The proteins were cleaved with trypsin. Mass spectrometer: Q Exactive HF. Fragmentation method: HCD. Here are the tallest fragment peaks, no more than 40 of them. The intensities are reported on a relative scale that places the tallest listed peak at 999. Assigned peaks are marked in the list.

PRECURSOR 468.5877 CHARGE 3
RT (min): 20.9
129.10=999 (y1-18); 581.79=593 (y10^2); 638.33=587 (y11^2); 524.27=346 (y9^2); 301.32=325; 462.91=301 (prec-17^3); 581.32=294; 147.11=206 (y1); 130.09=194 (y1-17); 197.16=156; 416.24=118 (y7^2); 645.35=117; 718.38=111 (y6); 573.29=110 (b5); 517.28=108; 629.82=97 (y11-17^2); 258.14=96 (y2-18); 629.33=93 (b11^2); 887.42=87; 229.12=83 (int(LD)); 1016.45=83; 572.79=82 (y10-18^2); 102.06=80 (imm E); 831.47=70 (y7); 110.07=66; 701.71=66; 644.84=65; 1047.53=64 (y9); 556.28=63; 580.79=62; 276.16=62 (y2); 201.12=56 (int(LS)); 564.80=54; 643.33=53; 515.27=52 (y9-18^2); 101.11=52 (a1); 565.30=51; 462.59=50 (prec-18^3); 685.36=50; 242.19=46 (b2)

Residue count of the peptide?
12 amino acid residues.

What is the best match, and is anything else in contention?
1) KLDSELSRAQEK [99%]

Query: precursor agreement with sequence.
The calculated m/z is 468.5878, so the error is -0.2 ppm.

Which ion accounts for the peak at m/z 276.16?
For m/z 276.16, the assignment is y2: the last 2 residues (EK), charge 1+.

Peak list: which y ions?
y1, y2, y6, y7, y9, y10 and y11.

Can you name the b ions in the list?
b2, b5 and b11.